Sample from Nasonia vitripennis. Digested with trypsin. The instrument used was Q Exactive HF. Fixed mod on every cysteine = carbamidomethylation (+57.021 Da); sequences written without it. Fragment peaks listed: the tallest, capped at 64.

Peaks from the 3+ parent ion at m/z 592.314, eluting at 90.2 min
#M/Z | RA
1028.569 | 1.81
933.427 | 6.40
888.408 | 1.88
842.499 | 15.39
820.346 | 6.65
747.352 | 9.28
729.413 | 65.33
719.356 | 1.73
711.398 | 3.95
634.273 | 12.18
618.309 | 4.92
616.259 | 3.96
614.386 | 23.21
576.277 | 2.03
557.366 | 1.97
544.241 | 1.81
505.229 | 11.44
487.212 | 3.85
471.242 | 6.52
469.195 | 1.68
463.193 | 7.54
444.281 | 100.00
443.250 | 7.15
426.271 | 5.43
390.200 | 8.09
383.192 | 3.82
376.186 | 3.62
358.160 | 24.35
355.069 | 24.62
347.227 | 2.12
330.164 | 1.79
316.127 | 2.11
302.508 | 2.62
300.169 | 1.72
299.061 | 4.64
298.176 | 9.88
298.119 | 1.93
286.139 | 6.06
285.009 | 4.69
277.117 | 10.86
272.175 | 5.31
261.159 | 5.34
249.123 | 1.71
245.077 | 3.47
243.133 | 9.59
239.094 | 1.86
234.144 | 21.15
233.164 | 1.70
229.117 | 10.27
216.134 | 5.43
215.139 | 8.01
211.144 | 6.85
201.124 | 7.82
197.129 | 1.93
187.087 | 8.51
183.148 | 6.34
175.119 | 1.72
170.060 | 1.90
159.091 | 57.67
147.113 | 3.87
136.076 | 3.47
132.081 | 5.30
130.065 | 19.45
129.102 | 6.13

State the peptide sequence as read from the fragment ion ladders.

The precursor ion at m/z 592.314 carries charge 3+, so its neutral mass is 1773.920 Da.

y ions in order from the C-terminus, measured from water plus a proton (19.018):
y1 147.113: +128.095 = K
y2 234.144: +87.031 = S
y3 347.227: +113.083 = L/I
y4 444.281: +97.054 = P
y5 557.366: +113.085 = L/I
y6 614.386: +57.020 = G
y7 729.413: +115.027 = D
y8 842.499: +113.086 = L/I
y9 1028.569: +186.070 = W
The last y ion falls 746.36 short of MH+, which corresponds to residues left unassigned

Starting from a proton (1.007), the b series reads from the N-terminus:
b2 243.133: +242.126 = maybe E + L/I, or K + N; order not shown
b3 358.160: +115.027 = D
b4 471.242: +113.082 = L/I
b5 618.309: +147.067 = F
b6 747.352: +129.043 = E
b7 933.427: +186.075 = W

Partial sequence: (242.126 Da)DLFEWLDGLPLSK. Any L could be I.

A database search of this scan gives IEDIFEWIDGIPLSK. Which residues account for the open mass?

The gap of 242.126 is IE, calculated 242.127.
Its calculated mass is 1773.919 Da, and the precursor gives 1773.920.

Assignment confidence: 99%
Marked peaks:
m/z 129.102: y1-H2O
m/z 147.113: y1
m/z 159.091: imm W
m/z 183.148: int(IP-CO)
m/z 201.124: int(LS)
m/z 211.144: int(IP)
m/z 215.139: a2
m/z 216.134: y2-H2O
m/z 229.117: int(DI)
m/z 233.164: int(IF-CO)
m/z 234.144: y2
m/z 243.133: b2
m/z 245.077: int(ED)
m/z 249.123: int(FE-CO)
m/z 261.159: int(IF)
m/z 272.175: int(WI-CO)
m/z 277.117: int(FE)
m/z 286.139: int(IDG)
m/z 298.119: int(EW-H2O)
m/z 298.176: int(PLS)
m/z 300.169: int(WI)
m/z 316.127: int(EW)
m/z 330.164: a3
m/z 347.227: y3
m/z 358.160: b3
m/z 376.186: int(DIF)
m/z 383.192: int(DGIP)
m/z 390.200: int(IFE)
m/z 426.271: y4-H2O
m/z 443.250: a4
m/z 444.281: y4
m/z 463.193: int(FEW)
m/z 471.242: b4
m/z 505.229: int(EDIF)
m/z 544.241: int(EWID)
m/z 557.366: y5
m/z 576.277: int(IFEW)
m/z 614.386: y6
m/z 618.309: b5
m/z 711.398: y7-H2O
m/z 719.356: a6
m/z 729.413: y7
m/z 747.352: b6
m/z 842.499: y8
m/z 933.427: b7
m/z 1028.569: y9